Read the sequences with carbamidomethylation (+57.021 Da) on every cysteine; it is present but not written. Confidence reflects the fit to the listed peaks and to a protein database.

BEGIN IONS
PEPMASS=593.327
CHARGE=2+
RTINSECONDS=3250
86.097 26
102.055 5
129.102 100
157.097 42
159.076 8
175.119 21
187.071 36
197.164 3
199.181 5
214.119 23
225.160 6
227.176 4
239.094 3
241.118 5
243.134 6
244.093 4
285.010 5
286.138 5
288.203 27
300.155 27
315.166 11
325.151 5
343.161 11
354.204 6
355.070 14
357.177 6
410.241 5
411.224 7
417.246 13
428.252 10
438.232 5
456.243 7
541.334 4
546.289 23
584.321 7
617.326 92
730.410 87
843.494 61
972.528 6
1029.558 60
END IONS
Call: GVGELLAEELR
ID confidence: 0.99
Mods: none
Formula: C51H88N14O18
Theoretical neutral mass: 1184.6401 Da
Explained intensity: 91%
Bond coverage: 9 of 10
Source protein: OxPP cycle protein opcA (FRAAL4577, Q0RH16)
Order not shown by the fragments: G1-V2
Explained peaks: 86.097 = imm. L/I, 102.055 = imm. E, 129.102 = a2+, 157.097 = b2+, 159.076 = int. GE-CO, 175.119 = y1+, 187.071 = int. GE, 199.181 = int. LL-CO, 214.119 = b3+, 227.176 = int. LL, 243.134 = int. EL, 286.138 = int. VGE, 288.203 = y2+, 300.155 = int. GEL, 315.166 = a4+, 325.151 = b4-H2O+, 343.161 = b4+, 417.246 = y3+, 428.252 = a5+, 438.232 = b5-H2O+, 456.243 = b5+, 546.289 = y4+, 584.321 = parent-H2O++, 617.326 = y5+, 730.410 = y6+, 843.494 = y7+, 972.528 = y8+, 1029.558 = y9+

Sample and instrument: The origin of the sample is Frankia alni ACN14a. Sample conditions: strain: ACN14a. The digestion used trypsin. Measured on Q Exactive.